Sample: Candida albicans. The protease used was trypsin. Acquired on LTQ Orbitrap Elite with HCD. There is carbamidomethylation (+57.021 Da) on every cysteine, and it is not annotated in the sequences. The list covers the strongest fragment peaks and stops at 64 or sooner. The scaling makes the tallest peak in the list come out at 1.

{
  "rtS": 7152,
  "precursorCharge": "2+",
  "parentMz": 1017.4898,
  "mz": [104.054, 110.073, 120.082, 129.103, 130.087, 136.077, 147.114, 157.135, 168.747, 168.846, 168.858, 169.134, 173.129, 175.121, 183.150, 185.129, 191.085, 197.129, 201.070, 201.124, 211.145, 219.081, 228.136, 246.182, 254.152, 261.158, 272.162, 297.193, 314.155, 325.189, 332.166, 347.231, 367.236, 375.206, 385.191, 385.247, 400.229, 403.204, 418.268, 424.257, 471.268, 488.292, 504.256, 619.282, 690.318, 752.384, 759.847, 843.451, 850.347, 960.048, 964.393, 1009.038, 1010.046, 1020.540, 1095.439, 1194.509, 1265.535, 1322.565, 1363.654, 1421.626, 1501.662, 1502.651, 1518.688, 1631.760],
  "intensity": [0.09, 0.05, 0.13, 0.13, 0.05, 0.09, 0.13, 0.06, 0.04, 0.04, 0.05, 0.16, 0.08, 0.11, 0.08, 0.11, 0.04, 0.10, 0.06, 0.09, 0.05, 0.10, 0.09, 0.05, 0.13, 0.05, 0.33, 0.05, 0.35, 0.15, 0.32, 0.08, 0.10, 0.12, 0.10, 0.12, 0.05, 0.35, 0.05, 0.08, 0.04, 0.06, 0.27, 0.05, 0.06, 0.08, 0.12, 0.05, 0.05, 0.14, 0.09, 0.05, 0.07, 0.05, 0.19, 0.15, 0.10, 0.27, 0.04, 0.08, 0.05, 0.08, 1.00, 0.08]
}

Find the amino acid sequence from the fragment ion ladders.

At charge 2+, a precursor m/z of 1017.4898 gives a neutral mass of 2032.965 Da.

We read the y series from the C-terminus, starting from water plus a proton (19.018):
y1 175.121: +156.103 = R
y ion 504.256: +329.135 = a gap (residues unknown)
y ion 619.282: +115.026 = D
y ion 690.318: +71.036 = A
y ion 850.347: +160.029 = C(+57.02)
y ion 964.393: +114.046 = N
y ion 1095.439: +131.046 = M
y ion 1194.509: +99.070 = V
y ion 1265.535: +71.026 = A
y ion 1322.565: +57.030 = G
y ion 1421.626: +99.061 = V
y ion 1518.688: +97.062 = P
y ion 1631.760: +113.072 = L/I
What is left from the last y ion to MH+: 402.21 = a gap (residues unknown)

The b series is read from the N-terminus and starts from a proton (1.007):
b2 219.081: +218.074 = a gap that may be A + M(+15.99), or M + S (this step gives no order)
b3 332.166: +113.085 = L/I
b4 403.204: +71.038 = A

That gives {218.074}LALPVGAVMNCAD{329.135}R; these steps do not settle the rest. Any L could be I.

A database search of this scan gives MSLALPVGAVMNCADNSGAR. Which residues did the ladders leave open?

MS accounts for the 218.074 gap (calc. 218.073).
NSGA accounts for the 329.135 gap (calc. 329.134).
Calculated mass 2032.949 Da; observed 2032.965 Da.

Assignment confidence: 99%
Fragment ions:
* 175.121 = y_1 +R
* 504.256 = y_5
* 619.282 = y_6 +D
* 690.318 = y_7 +A
* 850.347 = y_8 +C
* 964.393 = y_9 +N
* 1095.439 = y_10 +M
* 1194.509 = y_11 +V
* 1265.535 = y_12 +A
* 1322.565 = y_13 +G
* 1421.626 = y_14 +V
* 1518.688 = y_15 +P
* 759.847 = y_15++
* 1631.760 = y_16 +L
* 219.081 = b_2 +MS
* 332.166 = b_3 +L
* 403.204 = b_4 +A
* 1501.662 = y_15-NH3
* 201.070 = b_2-H2O
* 314.155 = b_3-H2O
* 385.191 = b_4-H2O
* 191.085 = a_2
* 375.206 = a_4
* 157.135 = internal LA-CO
* 169.134 = internal PV-CO
* 173.129 = internal SL-CO
* 183.150 = internal LP-CO
* 185.129 = internal LA
* 197.129 = internal PV
* 201.124 = internal SL
* 211.145 = internal LP
* 228.136 = internal VGA
* 254.152 = internal PVG
* 272.162 = internal SLA
* 325.189 = internal PVGA
* 367.236 = internal LPVG
* 385.247 = internal SLAL
* 424.257 = internal PVGAV
* 104.054 = imm(M)